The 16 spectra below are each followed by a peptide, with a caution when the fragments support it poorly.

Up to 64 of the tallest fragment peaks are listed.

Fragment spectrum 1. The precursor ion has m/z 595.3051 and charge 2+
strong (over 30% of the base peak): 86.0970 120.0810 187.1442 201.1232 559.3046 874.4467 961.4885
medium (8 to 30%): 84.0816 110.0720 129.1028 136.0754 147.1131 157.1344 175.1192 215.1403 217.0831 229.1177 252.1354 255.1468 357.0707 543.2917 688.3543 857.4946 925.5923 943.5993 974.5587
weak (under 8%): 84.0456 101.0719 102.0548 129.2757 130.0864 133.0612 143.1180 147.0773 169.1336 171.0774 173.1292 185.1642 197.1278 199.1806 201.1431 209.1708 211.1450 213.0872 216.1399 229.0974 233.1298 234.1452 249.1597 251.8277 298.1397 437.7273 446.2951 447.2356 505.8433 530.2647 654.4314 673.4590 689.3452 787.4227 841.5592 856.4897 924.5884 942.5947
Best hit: DLSSVEPDLSK
Chance of being right: 90%
Chemical formula: C50H84N12O21
Peak assignments: [(84.05, "Imm-E-H2O"), (84.08, "Imm-K-NH3"), (86.10, "Imm-L/I"), (102.05, "Imm-E"), (129.10, "y1-H2O"), (130.09, "y1-NH3"), (147.11, "y1"), (201.12, "a2"), (213.09, "int(PD)"), (229.12, "b2"), (234.15, "y2"), (298.14, "b3-H2O"), (437.73, "y8^2"), (559.30, "y5"), (688.35, "y6"), (787.42, "y7"), (874.45, "y8"), (961.49, "y9")]

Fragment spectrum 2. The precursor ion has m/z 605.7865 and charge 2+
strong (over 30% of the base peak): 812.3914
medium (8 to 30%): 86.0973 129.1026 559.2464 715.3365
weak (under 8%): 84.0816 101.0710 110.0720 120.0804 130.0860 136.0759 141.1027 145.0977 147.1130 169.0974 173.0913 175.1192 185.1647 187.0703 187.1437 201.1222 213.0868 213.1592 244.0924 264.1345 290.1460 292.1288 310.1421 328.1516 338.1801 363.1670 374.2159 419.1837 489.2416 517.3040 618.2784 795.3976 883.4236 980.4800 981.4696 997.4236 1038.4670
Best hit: [Acetyl]-STPAPPEDQAR
Chance of being right: 99%
Chemical formula: C50H79N15O20
Peak assignments: [(101.07, "Imm-Q"), (141.10, "int(PA-CO)"), (169.10, "int(PA)"), (175.12, "y1"), (213.09, "b2-H2O"), (244.09, "int(DQ)"), (310.14, "b3-H2O"), (328.15, "b3"), (374.22, "y3"), (489.24, "y4"), (618.28, "y5"), (715.34, "y6"), (812.39, "y7"), (883.42, "y8"), (980.48, "y9")]

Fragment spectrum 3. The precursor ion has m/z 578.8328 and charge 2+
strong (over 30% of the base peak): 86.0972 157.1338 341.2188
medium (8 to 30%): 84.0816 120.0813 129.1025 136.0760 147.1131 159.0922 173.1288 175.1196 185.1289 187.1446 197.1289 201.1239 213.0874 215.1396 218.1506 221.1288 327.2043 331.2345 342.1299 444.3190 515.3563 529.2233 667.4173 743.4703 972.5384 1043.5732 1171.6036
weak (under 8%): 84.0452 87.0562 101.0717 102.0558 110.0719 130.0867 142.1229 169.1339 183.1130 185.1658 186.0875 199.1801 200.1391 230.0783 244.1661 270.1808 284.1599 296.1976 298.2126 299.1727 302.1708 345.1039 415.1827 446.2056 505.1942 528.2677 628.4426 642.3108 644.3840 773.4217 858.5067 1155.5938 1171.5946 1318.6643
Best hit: LANDDIALIAK
Chance of being right: 99%
Chemical formula: C51H89N13O17
Peak assignments: [(84.08, "Imm-K-NH3"), (86.10, "Imm-L/I"), (87.06, "Imm-N"), (129.10, "y1-H2O"), (130.09, "y1-NH3"), (147.11, "y1"), (157.13, "a2"), (185.13, "b2"), (186.09, "int(AN)"), (200.14, "y2-H2O"), (201.12, "y2-NH3"), (218.15, "y2"), (230.08, "int(ND)"), (298.21, "int(IAL)"), (299.17, "b3"), (331.23, "y3"), (345.10, "int(NDD)"), (415.18, "int(DDIA)"), (444.32, "y4"), (515.36, "y5"), (529.22, "b5"), (628.44, "y6"), (642.31, "b6"), (743.47, "y7"), (972.54, "y9"), (1043.57, "y10")]

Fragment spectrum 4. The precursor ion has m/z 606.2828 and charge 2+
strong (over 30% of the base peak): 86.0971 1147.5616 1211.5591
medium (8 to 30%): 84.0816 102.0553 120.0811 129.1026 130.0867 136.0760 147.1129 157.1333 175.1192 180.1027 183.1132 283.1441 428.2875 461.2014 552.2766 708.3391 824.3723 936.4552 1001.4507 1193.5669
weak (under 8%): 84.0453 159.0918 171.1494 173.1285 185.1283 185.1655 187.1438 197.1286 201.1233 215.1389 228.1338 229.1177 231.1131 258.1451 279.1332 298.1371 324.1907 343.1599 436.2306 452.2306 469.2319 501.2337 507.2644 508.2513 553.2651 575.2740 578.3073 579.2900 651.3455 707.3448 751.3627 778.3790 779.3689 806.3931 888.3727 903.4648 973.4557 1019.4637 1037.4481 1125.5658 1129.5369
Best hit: KHHEQEM[Oxidation]EK
Chance of being right: 60%
Peak assignments: [(84.05, "Imm-E-H2O"), (84.08, "Imm-K-NH3"), (102.06, "Imm-E"), (129.10, "y1-H2O"), (130.09, "y1-NH3"), (147.11, "y1"), (258.15, "y2-H2O")]

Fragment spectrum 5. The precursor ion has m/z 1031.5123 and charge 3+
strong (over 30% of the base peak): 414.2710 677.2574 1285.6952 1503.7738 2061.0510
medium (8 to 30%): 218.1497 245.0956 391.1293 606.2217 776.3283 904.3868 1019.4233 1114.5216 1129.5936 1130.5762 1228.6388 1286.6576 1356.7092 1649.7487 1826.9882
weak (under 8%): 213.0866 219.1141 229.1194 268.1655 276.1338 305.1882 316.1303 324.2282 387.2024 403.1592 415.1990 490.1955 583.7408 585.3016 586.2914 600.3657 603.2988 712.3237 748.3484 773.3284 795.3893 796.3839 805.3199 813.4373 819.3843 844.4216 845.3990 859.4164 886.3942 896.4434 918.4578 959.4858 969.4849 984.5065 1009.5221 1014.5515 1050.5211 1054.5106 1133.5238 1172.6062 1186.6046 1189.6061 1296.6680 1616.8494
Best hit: [Gln->pyro-Glu]-QYSPM[Oxidation]AVNEMVPLIFAGVNGFLDSVPVAK
Chance of being right: 90%
Chemical formula: C142H218N32O41S2
Peak assignments: [(218.15, "y2"), (219.11, "int(FA)"), (229.12, "int(LD)"), (245.10, "int(PM[Oxidation])"), (268.17, "int(PVA)"), (276.13, "int(FAG)"), (316.13, "int(PM[Oxidation]A)"), (324.23, "int(PLI)"), (414.27, "y4"), (415.20, "int(PM[Oxidation]AV)"), (600.37, "y6"), (606.22, "b5"), (677.26, "b6"), (776.33, "b7"), (1014.55, "y10-H2O"), (1129.59, "y11-NH3"), (1356.71, "y14-NH3"), (1503.77, "y15-NH3"), (1826.99, "y18-NH3")]

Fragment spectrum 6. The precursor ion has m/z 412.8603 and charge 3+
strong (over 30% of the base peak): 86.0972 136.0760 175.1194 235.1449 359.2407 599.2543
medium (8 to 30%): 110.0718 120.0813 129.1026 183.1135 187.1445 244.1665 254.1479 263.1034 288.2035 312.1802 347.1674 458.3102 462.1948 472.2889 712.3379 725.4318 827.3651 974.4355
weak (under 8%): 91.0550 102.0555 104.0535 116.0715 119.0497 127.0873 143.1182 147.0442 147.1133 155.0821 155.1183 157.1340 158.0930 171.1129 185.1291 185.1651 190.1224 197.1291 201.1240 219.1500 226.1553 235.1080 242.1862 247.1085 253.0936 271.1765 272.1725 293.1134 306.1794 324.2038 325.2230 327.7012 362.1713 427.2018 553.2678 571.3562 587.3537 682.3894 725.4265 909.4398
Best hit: YVFDIHDGDR
Chance of being right: 99%
Chemical formula: C55H77N15O18
Peak assignments: [(86.10, "Imm-L/I"), (110.07, "Imm-H"), (120.08, "Imm-F"), (136.08, "Imm-Y"), (158.09, "y1-NH3"), (175.12, "y1"), (235.11, "int(FD-CO)"), (235.14, "a2"), (253.09, "int(HD)"), (263.10, "int(FD)"), (347.17, "y3"), (362.17, "int(VFD)"), (462.19, "y4"), (599.25, "y5"), (712.34, "y6"), (827.37, "y7"), (974.44, "y8")]

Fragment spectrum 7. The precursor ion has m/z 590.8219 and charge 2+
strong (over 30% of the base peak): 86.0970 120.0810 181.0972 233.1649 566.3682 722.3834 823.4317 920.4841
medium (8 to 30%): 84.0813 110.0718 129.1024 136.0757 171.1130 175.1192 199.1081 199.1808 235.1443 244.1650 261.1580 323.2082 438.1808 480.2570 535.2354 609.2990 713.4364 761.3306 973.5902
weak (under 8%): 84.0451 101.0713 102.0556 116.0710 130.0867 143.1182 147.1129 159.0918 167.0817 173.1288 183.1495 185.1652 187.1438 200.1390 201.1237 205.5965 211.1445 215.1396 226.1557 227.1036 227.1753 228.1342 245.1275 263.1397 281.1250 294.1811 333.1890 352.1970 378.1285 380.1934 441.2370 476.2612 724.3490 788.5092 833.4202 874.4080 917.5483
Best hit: LFPTIEFASR
Chance of being right: 99%
Chemical formula: C56H85N13O15
Peak assignments: [(84.05, "Imm-E-H2O"), (86.10, "Imm-L/I"), (102.06, "Imm-E"), (120.08, "Imm-F"), (171.11, "int(PT-CO)"), (175.12, "y1"), (181.10, "int(PT-H2O)"), (187.14, "int(TI-CO)"), (199.11, "int(PT)"), (215.14, "int(TI)"), (233.16, "a2"), (245.13, "y2-NH3"), (261.16, "b2"), (333.19, "y3"), (441.24, "int(PTIE)"), (480.26, "y4"), (609.30, "y5"), (722.38, "y6"), (823.43, "y7"), (920.48, "y8")]

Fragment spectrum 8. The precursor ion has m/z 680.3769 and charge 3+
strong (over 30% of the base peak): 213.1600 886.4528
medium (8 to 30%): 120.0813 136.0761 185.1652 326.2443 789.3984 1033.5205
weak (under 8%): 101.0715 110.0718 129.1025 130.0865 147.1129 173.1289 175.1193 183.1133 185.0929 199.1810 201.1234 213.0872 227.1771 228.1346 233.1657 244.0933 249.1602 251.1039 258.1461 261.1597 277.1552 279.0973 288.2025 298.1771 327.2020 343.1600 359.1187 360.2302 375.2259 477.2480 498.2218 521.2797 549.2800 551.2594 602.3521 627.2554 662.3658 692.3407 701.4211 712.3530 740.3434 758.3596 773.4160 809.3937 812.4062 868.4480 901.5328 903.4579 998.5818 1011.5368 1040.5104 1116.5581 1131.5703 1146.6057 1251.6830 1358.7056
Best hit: QPAVTPSVILFPPSSEELK
Chance of being right: 90%
Chemical formula: C94H151N21O29
Peak assignments: [(101.07, "a1"), (120.08, "Imm-F"), (129.10, "y1-H2O"), (130.09, "y1-NH3"), (147.11, "y1"), (298.18, "int(VTP)"), (326.24, "int(VIL)"), (498.22, "int(PPSSE)"), (692.34, "y6"), (789.40, "y7"), (868.45, "y8-H2O"), (886.45, "y8"), (1033.52, "y9"), (1146.61, "y10")]

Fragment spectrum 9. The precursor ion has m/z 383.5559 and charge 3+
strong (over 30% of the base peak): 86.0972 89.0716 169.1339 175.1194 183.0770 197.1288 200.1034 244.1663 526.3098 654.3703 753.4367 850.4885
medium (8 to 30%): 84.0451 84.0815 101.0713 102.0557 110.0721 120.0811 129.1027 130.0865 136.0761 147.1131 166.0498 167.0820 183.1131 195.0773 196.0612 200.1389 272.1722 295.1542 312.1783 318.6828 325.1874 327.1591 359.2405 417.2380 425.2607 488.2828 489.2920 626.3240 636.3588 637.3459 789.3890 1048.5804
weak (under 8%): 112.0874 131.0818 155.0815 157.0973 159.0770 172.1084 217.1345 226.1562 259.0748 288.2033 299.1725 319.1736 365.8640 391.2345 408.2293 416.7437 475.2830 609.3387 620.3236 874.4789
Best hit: AQVPVQTIHR
Chance of being right: 99%
Chemical formula: C50H85N17O14
Peak assignments: [(84.05, "Imm-Q-NH3"), (86.10, "Imm-L/I"), (101.07, "Imm-Q"), (110.07, "Imm-H"), (112.09, "Imm-R-NH3"), (169.13, "int(VP-CO)"), (172.11, "a2"), (175.12, "y1"), (183.08, "b2-NH3"), (197.13, "int(VP)"), (200.10, "b2"), (295.15, "y2-NH3"), (299.17, "b3"), (312.18, "y2"), (318.68, "y5-H2O^2"), (319.17, "y5-NH3^2"), (325.19, "int(QVP)"), (416.74, "y7-H2O^2"), (417.24, "y7-NH3^2"), (425.26, "y3"), (475.28, "y8^2"), (526.31, "y4"), (636.36, "y5-H2O"), (637.35, "y5-NH3"), (654.37, "y5"), (753.44, "y6"), (850.49, "y7")]

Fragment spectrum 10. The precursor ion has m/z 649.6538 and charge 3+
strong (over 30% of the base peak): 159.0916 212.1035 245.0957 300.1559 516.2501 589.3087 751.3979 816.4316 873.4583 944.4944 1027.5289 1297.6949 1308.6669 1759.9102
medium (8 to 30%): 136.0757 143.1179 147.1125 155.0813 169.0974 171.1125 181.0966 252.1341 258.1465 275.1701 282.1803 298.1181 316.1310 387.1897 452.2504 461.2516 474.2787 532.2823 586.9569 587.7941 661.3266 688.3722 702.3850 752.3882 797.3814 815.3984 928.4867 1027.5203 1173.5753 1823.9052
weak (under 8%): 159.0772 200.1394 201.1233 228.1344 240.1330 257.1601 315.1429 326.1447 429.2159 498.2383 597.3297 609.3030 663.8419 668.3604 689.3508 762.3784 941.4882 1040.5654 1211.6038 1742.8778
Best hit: GIQM[Oxidation]TNIGAEDIVDGNRK
Chance of being right: 90%
Chemical formula: C79H135N25O30S
Peak assignments: [(143.12, "a2"), (147.11, "y1"), (171.11, "b2"), (474.28, "y4"), (589.31, "y5"), (688.37, "y6"), (1027.52, "y9-H2O"), (1173.58, "y11")]

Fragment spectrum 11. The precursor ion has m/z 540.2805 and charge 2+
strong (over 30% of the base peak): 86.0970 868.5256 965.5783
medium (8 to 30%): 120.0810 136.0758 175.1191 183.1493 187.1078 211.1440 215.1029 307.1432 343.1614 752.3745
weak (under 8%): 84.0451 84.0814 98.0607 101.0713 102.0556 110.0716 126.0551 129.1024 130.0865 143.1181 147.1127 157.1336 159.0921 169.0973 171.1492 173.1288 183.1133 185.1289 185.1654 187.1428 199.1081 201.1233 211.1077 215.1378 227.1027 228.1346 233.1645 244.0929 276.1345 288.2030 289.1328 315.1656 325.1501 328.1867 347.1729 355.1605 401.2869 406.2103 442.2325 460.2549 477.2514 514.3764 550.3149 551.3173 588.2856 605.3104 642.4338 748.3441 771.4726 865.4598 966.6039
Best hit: DVLFQAVC[Carbamidomethyl]K
Chance of being right: 99%
Chemical formula: C48H78N12O14S
Peak assignments: [(84.05, "Imm-Q-NH3"), (84.08, "Imm-K-NH3"), (86.10, "Imm-L/I"), (101.07, "Imm-Q"), (120.08, "Imm-F"), (129.10, "y1-H2O"), (130.09, "y1-NH3"), (147.11, "y1"), (187.11, "a2"), (215.10, "b2"), (289.13, "y2-H2O"), (307.14, "y2"), (328.19, "b3"), (347.17, "int(FQA)"), (406.21, "y3"), (460.25, "int(LFQA)"), (477.25, "y4"), (588.29, "y5-NH3"), (605.31, "y5"), (752.37, "y6"), (865.46, "y7")]

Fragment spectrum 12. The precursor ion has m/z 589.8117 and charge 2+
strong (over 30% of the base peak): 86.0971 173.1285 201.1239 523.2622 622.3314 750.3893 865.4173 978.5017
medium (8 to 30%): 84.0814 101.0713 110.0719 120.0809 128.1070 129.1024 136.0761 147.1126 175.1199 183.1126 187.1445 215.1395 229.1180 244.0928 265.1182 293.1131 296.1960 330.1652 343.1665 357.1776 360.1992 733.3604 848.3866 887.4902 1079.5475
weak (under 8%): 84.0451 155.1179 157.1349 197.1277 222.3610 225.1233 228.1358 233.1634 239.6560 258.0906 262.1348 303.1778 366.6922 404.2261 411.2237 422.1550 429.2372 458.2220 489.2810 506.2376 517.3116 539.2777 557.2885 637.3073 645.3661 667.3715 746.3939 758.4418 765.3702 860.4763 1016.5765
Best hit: VTLDQVYGGAR
Chance of being right: 99%
Chemical formula: C51H83N15O17
Peak assignments: [(84.05, "Imm-Q-NH3"), (86.10, "Imm-L/I"), (101.07, "Imm-Q"), (136.08, "Imm-Y"), (173.13, "a2"), (175.12, "y1"), (183.11, "b2-H2O"), (187.14, "int(TL-CO)"), (197.13, "int(TL-H2O)"), (201.12, "b2"), (215.14, "int(TL)"), (228.14, "int(QV)"), (229.12, "int(LD)"), (244.09, "int(DQ)"), (262.13, "y5^2"), (296.20, "b3-H2O"), (303.18, "y3"), (330.17, "int(TLD)"), (357.18, "int(LDQ)"), (360.20, "y4"), (411.22, "b4-H2O"), (429.24, "b4"), (458.22, "int(TLDQ)"), (506.24, "y5-NH3"), (523.26, "y5"), (539.28, "b5-H2O"), (557.29, "b5"), (622.33, "y6"), (733.36, "y7-NH3"), (750.39, "y7"), (848.39, "y8-NH3"), (865.42, "y8"), (978.50, "y9"), (1079.55, "y10")]

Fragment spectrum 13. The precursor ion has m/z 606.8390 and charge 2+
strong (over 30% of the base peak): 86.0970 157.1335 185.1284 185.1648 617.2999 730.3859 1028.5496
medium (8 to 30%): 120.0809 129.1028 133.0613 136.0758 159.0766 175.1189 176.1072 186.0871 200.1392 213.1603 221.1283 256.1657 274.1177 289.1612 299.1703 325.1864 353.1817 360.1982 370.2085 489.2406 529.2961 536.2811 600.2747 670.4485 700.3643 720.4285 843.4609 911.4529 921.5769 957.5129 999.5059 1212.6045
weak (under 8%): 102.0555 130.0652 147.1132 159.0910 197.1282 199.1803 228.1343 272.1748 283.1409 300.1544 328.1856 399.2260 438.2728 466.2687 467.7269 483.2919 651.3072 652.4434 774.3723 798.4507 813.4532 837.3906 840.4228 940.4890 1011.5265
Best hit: AIANILQEAGGR
Chance of being right: 99%
Chemical formula: C51H89N17O17
Peak assignments: [(86.10, "Imm-L/I"), (102.06, "Imm-E"), (157.13, "a2"), (175.12, "y1"), (185.13, "b2"), (186.09, "int(AN)"), (200.14, "int(NI-CO)"), (228.13, "int(NI)"), (256.17, "b3"), (289.16, "y3"), (299.17, "int(IAN)"), (353.18, "b4-NH3"), (360.20, "y4"), (370.21, "b4"), (466.27, "b5-NH3"), (483.29, "b5"), (489.24, "y5"), (600.27, "y6-NH3"), (617.30, "y6"), (730.39, "y7"), (843.46, "y8"), (940.49, "y9-NH3"), (957.51, "y9"), (1011.53, "y10-NH3"), (1028.55, "y10")]

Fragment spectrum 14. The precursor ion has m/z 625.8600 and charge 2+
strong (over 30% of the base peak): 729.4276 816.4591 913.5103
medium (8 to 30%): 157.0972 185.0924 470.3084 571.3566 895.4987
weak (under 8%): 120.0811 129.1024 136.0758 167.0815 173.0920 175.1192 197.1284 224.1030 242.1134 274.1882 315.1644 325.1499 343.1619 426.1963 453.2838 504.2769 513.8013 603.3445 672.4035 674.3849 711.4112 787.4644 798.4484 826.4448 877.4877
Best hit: [Gln->pyro-Glu]-QLLPSGTTPVVR
Chance of being right: 99%
Chemical formula: C56H95N15O17
Peak assignments: [(157.10, "int(PS-CO)"), (167.08, "int(PS-H2O)"), (175.12, "y1"), (185.09, "int(PS)"), (197.13, "a2"), (224.10, "int(PSG-H2O)"), (242.11, "int(PSG)"), (274.19, "y2"), (343.16, "int(PSGT)"), (453.28, "y4-NH3"), (470.31, "y4"), (504.28, "b5-H2O"), (513.80, "y10^2"), (571.36, "y5"), (672.40, "y6"), (711.41, "y7-H2O"), (729.43, "y7"), (798.45, "y8-H2O"), (816.46, "y8"), (895.50, "y9-H2O"), (913.51, "y9")]

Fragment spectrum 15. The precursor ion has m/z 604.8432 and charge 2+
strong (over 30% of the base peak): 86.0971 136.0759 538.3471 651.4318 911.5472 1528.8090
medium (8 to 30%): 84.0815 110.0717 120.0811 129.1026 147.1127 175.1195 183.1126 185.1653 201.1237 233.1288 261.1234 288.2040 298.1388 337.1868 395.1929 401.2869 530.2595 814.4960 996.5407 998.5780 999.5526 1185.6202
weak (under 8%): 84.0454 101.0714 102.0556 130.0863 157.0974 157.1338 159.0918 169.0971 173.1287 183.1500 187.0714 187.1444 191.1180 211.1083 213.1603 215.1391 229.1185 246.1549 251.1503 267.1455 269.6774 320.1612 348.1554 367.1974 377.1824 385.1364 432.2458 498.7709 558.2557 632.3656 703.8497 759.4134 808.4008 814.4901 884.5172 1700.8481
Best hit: [Gln->pyro-Glu]-QVSPYLHLLR
Chance of being right: 99%
Chemical formula: C57H89N15O14
Peak assignments: [(84.05, "a1"), (86.10, "Imm-L/I"), (101.07, "Imm-Q"), (110.07, "Imm-H"), (136.08, "Imm-Y"), (175.12, "y1"), (183.11, "a2"), (211.11, "b2"), (233.13, "int(PY-CO)"), (251.15, "int(LH)"), (261.12, "int(PY)"), (288.20, "y2"), (298.14, "b3"), (348.16, "int(SPY)"), (367.20, "a4"), (377.18, "b4-H2O"), (395.19, "b4"), (401.29, "y3"), (530.26, "a5"), (538.35, "y4"), (558.26, "b5"), (651.43, "y5"), (808.40, "b7"), (814.50, "y6"), (911.55, "y7"), (998.58, "y8")]

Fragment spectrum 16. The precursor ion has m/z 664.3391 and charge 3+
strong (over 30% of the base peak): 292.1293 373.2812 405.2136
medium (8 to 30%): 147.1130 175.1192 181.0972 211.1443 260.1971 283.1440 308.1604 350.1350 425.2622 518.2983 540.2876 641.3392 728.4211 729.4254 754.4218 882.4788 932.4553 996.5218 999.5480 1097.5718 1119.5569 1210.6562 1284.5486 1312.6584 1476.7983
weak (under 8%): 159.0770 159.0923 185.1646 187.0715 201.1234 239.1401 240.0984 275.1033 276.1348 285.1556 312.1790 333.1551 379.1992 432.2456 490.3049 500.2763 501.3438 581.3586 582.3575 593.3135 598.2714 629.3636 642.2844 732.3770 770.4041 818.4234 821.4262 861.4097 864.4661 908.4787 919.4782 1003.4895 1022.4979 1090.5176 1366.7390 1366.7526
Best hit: DAYFQGVLTNQLTDLHR
Chance of being right: 99%
Chemical formula: C88H135N25O28
Peak assignments: [(159.08, "a2"), (175.12, "y1"), (187.07, "b2"), (285.16, "int(QGV)"), (312.18, "y2"), (333.16, "int(FQG)"), (350.14, "b3"), (425.26, "y3"), (540.29, "y4"), (641.34, "y5"), (754.42, "y6"), (864.47, "y7-H2O"), (882.48, "y7"), (996.52, "y8"), (1097.57, "y9"), (1210.66, "y10"), (1366.74, "y12"), (1476.80, "y13-H2O")]

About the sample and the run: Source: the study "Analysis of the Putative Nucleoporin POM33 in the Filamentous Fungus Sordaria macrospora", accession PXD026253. Taxon: Sordaria macrospora. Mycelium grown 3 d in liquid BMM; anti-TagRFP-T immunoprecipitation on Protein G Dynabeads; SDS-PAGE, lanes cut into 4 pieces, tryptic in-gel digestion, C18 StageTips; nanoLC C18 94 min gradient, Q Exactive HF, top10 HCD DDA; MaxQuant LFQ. Protease: trypsin. MS used: Q Exactive HF. Fragment peaks have been charge-reduced to 1+ wherever their charge could be determined.